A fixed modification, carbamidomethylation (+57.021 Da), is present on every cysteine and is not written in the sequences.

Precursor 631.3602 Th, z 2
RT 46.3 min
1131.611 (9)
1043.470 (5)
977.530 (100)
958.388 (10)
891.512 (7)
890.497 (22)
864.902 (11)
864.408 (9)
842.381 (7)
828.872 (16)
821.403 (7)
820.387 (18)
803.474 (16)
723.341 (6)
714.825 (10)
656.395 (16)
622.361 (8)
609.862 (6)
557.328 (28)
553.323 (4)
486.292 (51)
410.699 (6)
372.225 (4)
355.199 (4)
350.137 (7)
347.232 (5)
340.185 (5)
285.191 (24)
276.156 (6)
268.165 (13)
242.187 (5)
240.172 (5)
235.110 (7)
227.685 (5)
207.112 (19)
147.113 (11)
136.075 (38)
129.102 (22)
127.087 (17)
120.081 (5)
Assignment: IK[Carbamyl]SSFVAPLEK
Confidence in the match: 0.85
Runners-up: something unlisted (confidence 0.15)
Modifications: carbamylation on K2 | Elemental formula: C58H96N14O17 | Monoisotopic mass: 1260.7078 Da | Intensity explained: 64% | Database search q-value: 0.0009 | Source protein: Pigment epithelium-derived factor (SERPINF1, P36955) | Location: 150-160 | Precursor neutral mass: 1260.706 Da | Order not shown by the fragments: I1-K2, P8-L9
Interpreted peaks: 147.113 (y1), 276.156 (y2), 486.292 (y4), 557.328 (y5), 656.395 (y6), 803.474 (y7), 890.497 (y8), 977.530 (y9), 285.191 (b2), 372.225 (b3), 129.102 (y1-H2O), 1131.611 (y10-NH3), 268.165 (b2-NH3), 355.199 (b3-NH3), 622.361 (prec-H2O++), 207.112 (SF-CO internal), 235.110 (SF internal), 340.185 (PLE internal), 120.081 (immonium F)

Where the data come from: The analysed material came from Homo sapiens. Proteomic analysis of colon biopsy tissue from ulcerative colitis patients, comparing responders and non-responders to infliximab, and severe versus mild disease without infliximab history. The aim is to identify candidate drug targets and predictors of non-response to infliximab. Sample details: material: colon biopsy tissue; clinical group: severe ulcerative colitis; treatment: none (no infliximab history). The protease here was trypsin. Recorded with HCD fragmentation (instrument: Orbitrap Exploris 480).